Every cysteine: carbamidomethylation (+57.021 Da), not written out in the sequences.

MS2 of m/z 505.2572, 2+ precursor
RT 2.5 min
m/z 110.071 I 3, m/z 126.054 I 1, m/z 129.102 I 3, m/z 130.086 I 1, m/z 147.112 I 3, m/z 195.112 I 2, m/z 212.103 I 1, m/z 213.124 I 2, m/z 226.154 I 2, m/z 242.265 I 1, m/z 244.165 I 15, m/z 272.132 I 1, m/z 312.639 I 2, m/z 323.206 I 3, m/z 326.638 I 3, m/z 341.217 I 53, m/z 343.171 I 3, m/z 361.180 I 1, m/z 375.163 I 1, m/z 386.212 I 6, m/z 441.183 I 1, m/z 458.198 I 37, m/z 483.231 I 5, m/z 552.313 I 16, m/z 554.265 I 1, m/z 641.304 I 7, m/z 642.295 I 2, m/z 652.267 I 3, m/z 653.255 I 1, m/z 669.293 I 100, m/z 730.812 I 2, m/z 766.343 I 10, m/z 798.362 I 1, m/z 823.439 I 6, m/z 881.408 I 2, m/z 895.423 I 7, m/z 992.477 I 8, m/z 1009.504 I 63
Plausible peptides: {"ADRDPNPPK": "99%"}
Modifications: none; Calculated monoisotopic mass: 1008.4989 Da; Intensity explained: 87%; Bond coverage: 6 of 8; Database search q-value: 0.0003; Residues whose order the peaks leave open: A1-D2, P5-N6
Fragment assignments: 147.112 = y1; 244.165 = y2; 341.217 = y3; 552.313 = y5; 823.439 = y7; 343.171 = b3; 458.198 = b4; 669.293 = b6; 766.343 = b7; 129.102 = y1-H2O; 130.086 = y1-NH3; 226.154 = y2-H2O; 323.206 = y3-H2O; 652.267 = b6-NH3; 326.638 = b6-NH3²⁺; 375.163 = b7-NH3²⁺; 1009.504 = precursor; 195.112 = internal-PP; 212.103 = internal-PN; 272.132 = internal-DR; 483.231 = internal-RDPN

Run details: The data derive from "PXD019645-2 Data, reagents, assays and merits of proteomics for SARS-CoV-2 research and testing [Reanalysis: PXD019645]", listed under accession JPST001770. Cleaved with trypsin. Data acquired on Orbitrap Fusion Lumos.